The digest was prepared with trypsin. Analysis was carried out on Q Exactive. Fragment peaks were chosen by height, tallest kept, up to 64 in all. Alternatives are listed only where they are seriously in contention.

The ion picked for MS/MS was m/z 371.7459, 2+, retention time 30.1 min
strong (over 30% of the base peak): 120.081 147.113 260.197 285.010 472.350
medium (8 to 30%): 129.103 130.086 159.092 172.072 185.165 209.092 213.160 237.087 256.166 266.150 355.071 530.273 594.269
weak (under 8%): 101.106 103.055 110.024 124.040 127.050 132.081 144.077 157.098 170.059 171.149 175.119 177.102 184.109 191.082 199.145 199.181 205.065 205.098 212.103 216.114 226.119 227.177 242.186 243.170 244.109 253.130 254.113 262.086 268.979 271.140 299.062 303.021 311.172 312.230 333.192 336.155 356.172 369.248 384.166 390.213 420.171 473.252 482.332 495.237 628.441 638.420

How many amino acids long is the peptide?
A total of 7 residues.

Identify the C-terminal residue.
K, that is, lysine.

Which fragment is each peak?
147.113 → y1 +K
260.197 → y2 +L
472.350 → y4 +VI
628.441 → y6 +GV
172.072 → b2 +NG
271.140 → b3 +V
129.103 → y1-H2O
130.086 → y1-NH3
242.186 → y2-H2O
243.170 → y2-NH3
253.130 → b3-H2O
254.113 → b3-NH3
144.077 → a2
256.166 → internal-GVV
312.230 → internal-VVI
369.248 → internal-GVVI
101.106 → K immonium

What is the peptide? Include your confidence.
NGVVILK
How sure: 0.98